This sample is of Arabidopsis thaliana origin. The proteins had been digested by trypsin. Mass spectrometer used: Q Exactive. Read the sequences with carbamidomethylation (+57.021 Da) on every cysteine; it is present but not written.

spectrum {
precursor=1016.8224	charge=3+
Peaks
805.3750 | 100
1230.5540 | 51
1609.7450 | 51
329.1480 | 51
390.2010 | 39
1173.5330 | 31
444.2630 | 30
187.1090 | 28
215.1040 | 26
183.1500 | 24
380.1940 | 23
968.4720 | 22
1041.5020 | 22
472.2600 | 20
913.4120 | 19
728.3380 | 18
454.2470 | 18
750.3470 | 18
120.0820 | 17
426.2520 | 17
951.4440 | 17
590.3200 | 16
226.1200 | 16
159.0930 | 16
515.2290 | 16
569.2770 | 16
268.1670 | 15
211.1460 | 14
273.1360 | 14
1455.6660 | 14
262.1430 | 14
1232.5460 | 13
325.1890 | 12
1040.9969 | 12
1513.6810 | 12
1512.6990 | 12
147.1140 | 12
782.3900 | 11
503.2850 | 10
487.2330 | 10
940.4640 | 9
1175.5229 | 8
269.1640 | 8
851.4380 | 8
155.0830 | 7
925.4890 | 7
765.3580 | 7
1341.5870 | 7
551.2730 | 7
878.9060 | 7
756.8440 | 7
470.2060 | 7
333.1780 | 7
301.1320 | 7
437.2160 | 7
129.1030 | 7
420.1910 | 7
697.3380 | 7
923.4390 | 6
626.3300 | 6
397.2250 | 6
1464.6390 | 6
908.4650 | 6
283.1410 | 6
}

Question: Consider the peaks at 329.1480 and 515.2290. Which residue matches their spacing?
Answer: The gap is 186.0810, which matches tryptophan (W), residue mass 186.0793.

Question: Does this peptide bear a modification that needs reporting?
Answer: No.

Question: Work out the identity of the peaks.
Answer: 147.1140 y1 | 262.1430 y2 | 333.1780 y3 | 390.2010 y4 | 503.2850 y5 | 590.3200 y6 | 750.3470 y7 | 913.4120 y8 | 1173.5330 y10 | 1230.5540 y11 | 1455.6660 y13 | 728.3380 y13(2+) | 1512.6990 y14 | 756.8440 y14(2+) | 1609.7450 y15 | 805.3750 y15(2+) | 878.9060 y16(2+) | 1040.9969 y20(2+) | 215.1040 b2 | 329.1480 b3 | 515.2290 b4 | 782.3900 b7 | 968.4720 b8 | 129.1030 y1-18 | 1341.5870 y12-17 | 765.3580 b7-17 | 951.4440 b8-17 | 187.1090 a2 | 487.2330 a4 | 155.0830 internal PG | 183.1500 internal PL-28 | 211.1460 internal PL | 226.1200 internal PQ | 268.1670 internal PLG | 273.1360 internal NW-28 | 283.1410 internal GPQ | 301.1320 internal NW | 325.1890 internal PIGG | 380.1940 internal PGPQ | 397.2250 internal WPL | 437.2160 internal PGPQG | 454.2470 internal WPLG | 472.2600 internal PIGGF | 120.0820 Imm-F | 159.0930 Imm-W | 1041.5020 y20(2+) iso1

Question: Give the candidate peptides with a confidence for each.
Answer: DVNWPLGWPIGGFPGPQGPYYCSIGADK - 0.99

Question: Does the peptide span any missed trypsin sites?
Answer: Count: 0.

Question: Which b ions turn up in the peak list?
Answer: b2, b3, b4, b7 and b8.

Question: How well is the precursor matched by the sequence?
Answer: Taking 1016.8165 as the calculated m/z, the error equals +5.8 ppm.

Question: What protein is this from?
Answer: Glutamine synthetase cytosolic isozyme 1-2 (GLN1-2, Q8LCE1), residues 138 to 165; it is shared, with other genes numbering 3.